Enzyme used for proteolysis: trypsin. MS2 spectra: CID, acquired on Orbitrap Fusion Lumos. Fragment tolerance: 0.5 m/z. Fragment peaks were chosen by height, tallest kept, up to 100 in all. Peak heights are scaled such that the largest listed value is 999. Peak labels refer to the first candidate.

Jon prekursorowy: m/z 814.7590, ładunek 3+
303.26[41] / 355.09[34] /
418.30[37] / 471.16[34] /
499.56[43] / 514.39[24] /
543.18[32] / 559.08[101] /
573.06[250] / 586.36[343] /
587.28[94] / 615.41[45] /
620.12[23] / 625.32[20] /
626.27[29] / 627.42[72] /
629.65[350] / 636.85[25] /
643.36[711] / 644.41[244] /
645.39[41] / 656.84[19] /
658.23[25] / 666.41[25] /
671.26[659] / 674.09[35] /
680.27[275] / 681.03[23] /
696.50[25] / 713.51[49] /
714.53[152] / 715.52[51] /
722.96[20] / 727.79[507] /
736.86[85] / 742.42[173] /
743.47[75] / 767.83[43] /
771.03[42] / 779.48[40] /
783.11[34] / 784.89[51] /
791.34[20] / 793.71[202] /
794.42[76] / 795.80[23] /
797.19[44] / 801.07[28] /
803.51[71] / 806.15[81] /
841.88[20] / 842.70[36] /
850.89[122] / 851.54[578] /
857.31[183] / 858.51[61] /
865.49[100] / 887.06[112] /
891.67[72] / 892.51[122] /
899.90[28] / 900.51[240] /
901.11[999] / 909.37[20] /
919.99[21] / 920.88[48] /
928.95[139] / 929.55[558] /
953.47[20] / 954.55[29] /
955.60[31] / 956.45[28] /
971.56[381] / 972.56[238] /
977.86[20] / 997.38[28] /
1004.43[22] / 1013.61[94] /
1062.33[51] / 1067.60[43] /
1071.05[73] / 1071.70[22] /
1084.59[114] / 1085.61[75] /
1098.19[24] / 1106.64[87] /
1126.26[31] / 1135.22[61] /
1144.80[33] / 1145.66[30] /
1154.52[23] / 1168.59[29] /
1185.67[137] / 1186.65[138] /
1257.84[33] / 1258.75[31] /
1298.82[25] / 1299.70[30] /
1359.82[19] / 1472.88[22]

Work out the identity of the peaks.
303.26 → y3
418.30 → y4
586.36 → y6
643.36 → y7
742.42 → y8
857.31 → y9
971.56 → y10
1084.59 → y11
1185.67 → y12
1298.82 → y13
514.39 → b2
627.42 → b3
573.06 → b8²⁺
1257.84 → b9
629.65 → b9²⁺
680.27 → b10²⁺
736.86 → b11²⁺
793.71 → b12²⁺
850.89 → b13²⁺
900.51 → b14²⁺
928.95 → b15²⁺
625.32 → y7-H2O
1067.60 → y11-NH3
696.50 → b4-H2O
727.79 → b11-H2O²⁺
714.53 → b4 or y14-H2O²⁺
587.28 → y6+i
644.41 → y7+i
743.47 → y8+i
858.51 → y9+i
972.56 → y10+i
1085.61 → y11+i
1258.75 → b9+i

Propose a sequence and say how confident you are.
* (tmt)-FHISPEGFLTINDVGPADAGR | near certain, 99%

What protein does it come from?
Peroxidasin homolog (PXDN, Q92626), residues 571 to 591.

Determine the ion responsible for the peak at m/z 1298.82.
m/z 1298.82 represents y13, namely the last 13 residues (LTINDVGPADAGR), charge 1+.

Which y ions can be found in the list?
y3, y4, y6, y7, y8, y9, y10, y11, y12 and y13.